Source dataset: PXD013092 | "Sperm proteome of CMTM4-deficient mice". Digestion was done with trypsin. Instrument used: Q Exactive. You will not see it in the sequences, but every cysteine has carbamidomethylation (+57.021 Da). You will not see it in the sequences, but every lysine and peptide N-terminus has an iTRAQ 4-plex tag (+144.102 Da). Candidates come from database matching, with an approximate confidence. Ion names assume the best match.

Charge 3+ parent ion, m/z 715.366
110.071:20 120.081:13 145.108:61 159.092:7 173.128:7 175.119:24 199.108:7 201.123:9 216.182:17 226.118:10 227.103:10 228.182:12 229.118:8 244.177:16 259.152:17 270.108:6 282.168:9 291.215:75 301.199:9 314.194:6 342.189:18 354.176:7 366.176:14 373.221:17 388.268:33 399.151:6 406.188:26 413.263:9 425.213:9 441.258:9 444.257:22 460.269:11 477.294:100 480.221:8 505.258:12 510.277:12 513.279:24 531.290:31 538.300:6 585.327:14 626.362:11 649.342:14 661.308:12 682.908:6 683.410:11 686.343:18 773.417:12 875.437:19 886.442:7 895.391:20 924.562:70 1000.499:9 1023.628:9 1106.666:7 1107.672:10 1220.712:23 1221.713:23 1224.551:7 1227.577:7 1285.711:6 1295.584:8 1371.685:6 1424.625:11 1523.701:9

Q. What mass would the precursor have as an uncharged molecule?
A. By the relation M = (m/z − 1.00728) × 3, M is 2143.076 Da.

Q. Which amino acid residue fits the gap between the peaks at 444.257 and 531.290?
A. With a residue mass of 87.032, serine (S) matches the gap of 87.033.

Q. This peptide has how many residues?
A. The peptide is 16 residues long.

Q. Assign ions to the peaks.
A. y1 = 291.215; y2 = 477.294; y4 = 649.342; y6 = 875.437; y10 = 1371.685; y10++ = 686.343; y14++ = 886.442; b1 = 244.177; b2 = 373.221; b3 = 444.257; b4 = 531.290; b6 = 773.417; y2-NH3 = 460.269; b4-H2O = 513.279; b5-H2O = 626.362; a1 = 216.182; int(PEGD) = 399.151; imm(W) = 159.092; tag ion = 145.108

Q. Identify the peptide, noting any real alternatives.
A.
1. VEASIEPERNPEGDWK: near certain

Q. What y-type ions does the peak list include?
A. y1, y2, y4, y6, y10 and y14.

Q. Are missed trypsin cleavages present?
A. The count is 1, after R9.

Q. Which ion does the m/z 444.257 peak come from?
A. m/z 444.257, ion b3, the first 3 residues (VEA), charge 1+.

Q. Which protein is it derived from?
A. Dickkopf-like protein 1 (Dkkl1, Q9QZL9), residues 113 to 128.